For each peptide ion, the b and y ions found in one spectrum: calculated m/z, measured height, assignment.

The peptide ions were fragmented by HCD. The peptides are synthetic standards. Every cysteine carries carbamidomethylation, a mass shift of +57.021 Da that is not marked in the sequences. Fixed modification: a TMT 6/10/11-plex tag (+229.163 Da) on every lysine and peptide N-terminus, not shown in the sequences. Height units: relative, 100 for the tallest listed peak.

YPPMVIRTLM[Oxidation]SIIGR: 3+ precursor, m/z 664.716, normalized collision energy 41
175.12 56 y1
232.14 10 y2
345.22 4 y3
393.23 100 b1
458.31 12 y4
490.29 10 b2
543.82 12 b7^2+
545.34 19 y5
594.34 2 b8^2+
637.88 6 y11^2+
650.89 4 b9^2+
718.38 40 b4
724.40 4 b10^2+
751.93 4 y13^2+
767.92 4 b11^2+
800.46 8 y14^2+
817.45 29 b5
906.51 2 y8
930.53 6 b6

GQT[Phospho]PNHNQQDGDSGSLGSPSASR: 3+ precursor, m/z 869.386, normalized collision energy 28
415.25 10 b2
472.71 21 b6^2+
517.27 52 y5
529.73 39 b7^2+
593.76 44 b8^2+
596.26 24 b3
604.30 18 y6
657.79 41 b9^2+
661.33 52 y7
715.31 56 b10^2+
743.82 16 b11^2+
774.41 22 y8
801.33 53 b12^2+
807.36 18 b5
831.87 10 y17^2+
844.85 11 b13^2+
861.44 10 y9
900.40 40 y18^2+
916.87 12 b15^2+
918.46 28 y10
944.42 19 b6
1005.50 58 y11
1005.95 100 y20^2+
1177.54 45 y13
1292.57 41 y14
1420.63 18 y15
1548.69 14 y16

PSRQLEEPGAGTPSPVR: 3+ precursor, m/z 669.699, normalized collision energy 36
175.12 52 y1
278.17 7 y5^2+
285.68 15 b3^2+
349.71 7 b4^2+
371.24 11 y3
406.25 7 b5^2+
458.27 4 y4
469.76 19 y10^2+
470.77 48 b6^2+
535.30 85 b7^2+
555.32 52 y5
570.36 7 b3
583.82 11 b8^2+
612.33 22 b9^2+
647.85 15 b10^2+
656.37 11 y6
676.36 22 b11^2+
713.39 41 y7
726.89 33 b12^2+
784.43 19 y8
797.42 7 y15^2+
818.93 26 b14^2+
841.45 33 y9
916.99 19 b16^2+
938.51 100 y10
940.54 26 b6
1067.55 19 y11
1069.58 30 b7
1196.59 7 y12
1309.67 4 y13
1452.76 4 b12

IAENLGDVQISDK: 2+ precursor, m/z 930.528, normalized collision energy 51
343.25 100 b1
376.28 37 y1
414.29 59 b2
491.30 5 y2
543.33 48 b3
578.33 9 y3
657.38 34 b4
691.42 2 y4
770.46 4 b5
827.48 4 b6
942.51 14 b7

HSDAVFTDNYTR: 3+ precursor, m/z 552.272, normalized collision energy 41
175.12 19 y1
184.12 7 b1^2+
227.63 6 b2^2+
276.17 4 y2
285.15 89 b3^2+
320.67 28 b4^2+
367.23 20 b1
370.20 2 b5^2+
439.23 8 y3
454.26 7 b2
553.27 42 y4
569.29 100 b3
640.33 73 b4
668.30 24 y5
739.39 21 b5
769.35 33 y6
886.46 1 b6
916.42 27 y7
1015.48 2 y8

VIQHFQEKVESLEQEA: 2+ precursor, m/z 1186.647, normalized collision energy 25
329.24 15 b1
347.16 4 y3
442.32 18 b2
570.38 28 b3
707.44 16 b4
734.94 10 b8^2+
784.47 22 b9^2+
805.36 4 y7
848.99 53 b10^2+
854.51 12 b5
892.51 21 b11^2+
901.96 4 y13^2+
904.43 4 y8
949.05 48 b12^2+
982.57 8 b6
1013.57 88 b13^2+
1022.53 17 y15^2+
1077.60 62 b14^2+
1111.61 16 b7
1142.12 100 b15^2+
1261.68 13 y9
1390.73 5 y10
1468.87 4 b8
1518.78 6 y11
1665.85 6 y12

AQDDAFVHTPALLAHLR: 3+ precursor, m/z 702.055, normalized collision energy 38
175.12 10 y1
288.20 3 y2
301.21 4 b1
425.26 4 y3
429.27 4 b2
445.78 3 y8^2+
496.30 7 y4
544.29 12 b3
557.28 11 b8^2+
607.80 7 b9^2+
609.38 7 y5
659.32 38 b4
722.47 8 y6
730.36 54 b5
748.39 1 b12^2+
793.50 8 y7
877.43 74 b6
890.56 100 y8
976.49 47 b7
991.60 18 y9
1128.66 11 y10
1227.73 1 y11

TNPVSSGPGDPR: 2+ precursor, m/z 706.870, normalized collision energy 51
175.12 81 y1
272.17 100 y2
331.22 15 b1
445.26 27 b2
542.31 7 b3
641.38 3 b4
728.41 2 b5

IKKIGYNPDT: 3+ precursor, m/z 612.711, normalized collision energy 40
120.07 16 y1
235.09 20 y2
332.15 83 y3
343.25 30 b1
350.76 11 b2^2+
446.19 3 y4
529.39 33 b3^2+
585.93 24 b4^2+
614.44 57 b5^2+
695.97 29 b6^2+
700.51 14 b2
752.99 100 b7^2+
859.03 7 b9^2+

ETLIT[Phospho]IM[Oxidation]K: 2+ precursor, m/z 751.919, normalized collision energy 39
359.21 77 b1
376.28 72 y1
460.26 83 b2
523.31 13 y2
573.34 100 b3
636.40 14 y3
686.43 60 b4

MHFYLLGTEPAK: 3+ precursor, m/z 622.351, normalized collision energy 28
224.16 1 y2^2+
272.69 35 y3^2+
323.17 12 b3^2+
376.28 13 y1
404.70 50 b4^2+
447.31 10 y2
461.25 65 b5^2+
498.27 6 b2
517.79 15 b6^2+
544.37 100 y3
546.30 15 b7^2+
596.82 5 b8^2+
645.34 8 b3
661.34 6 b9^2+
673.41 8 y4
774.46 4 y5
808.40 9 b4
831.48 14 y6
921.49 10 b5
944.56 3 y7
1034.57 5 b6
1091.59 2 b7
1321.68 3 b9